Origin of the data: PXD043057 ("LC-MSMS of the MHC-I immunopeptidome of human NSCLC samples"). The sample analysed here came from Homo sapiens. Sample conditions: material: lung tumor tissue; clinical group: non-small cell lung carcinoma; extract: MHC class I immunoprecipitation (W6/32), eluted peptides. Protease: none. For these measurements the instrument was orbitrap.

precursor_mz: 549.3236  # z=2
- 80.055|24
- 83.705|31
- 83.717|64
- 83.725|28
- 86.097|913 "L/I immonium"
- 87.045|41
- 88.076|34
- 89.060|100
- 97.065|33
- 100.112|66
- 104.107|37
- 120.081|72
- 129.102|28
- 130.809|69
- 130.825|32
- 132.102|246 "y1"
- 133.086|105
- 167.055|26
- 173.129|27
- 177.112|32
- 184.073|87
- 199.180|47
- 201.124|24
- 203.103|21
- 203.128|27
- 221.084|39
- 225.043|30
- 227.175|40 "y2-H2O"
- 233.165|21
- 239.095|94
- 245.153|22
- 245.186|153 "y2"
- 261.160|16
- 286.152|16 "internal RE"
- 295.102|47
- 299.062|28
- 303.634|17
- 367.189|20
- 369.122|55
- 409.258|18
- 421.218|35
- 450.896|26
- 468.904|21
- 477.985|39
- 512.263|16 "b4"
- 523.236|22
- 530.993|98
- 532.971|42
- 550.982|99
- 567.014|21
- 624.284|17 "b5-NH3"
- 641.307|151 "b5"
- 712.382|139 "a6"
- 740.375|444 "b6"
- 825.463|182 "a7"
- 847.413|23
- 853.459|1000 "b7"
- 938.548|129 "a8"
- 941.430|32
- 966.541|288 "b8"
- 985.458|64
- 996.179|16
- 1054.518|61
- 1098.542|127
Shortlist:
  [-17.0265]-QLMREVLLL: 0.99
Mods: cyclisation to pyroglutamate on the N-terminus
Molecular formula: C50H88N12O13S
Monoisotopic mass: 1096.6315 Da
Explained intensity: 63%
Bond coverage: 5 of 8
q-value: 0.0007
Protein's organism: Homo sapiens
Precursor neutral mass: 1096.633 Da
Residues whose order the peaks leave open: Q1-R4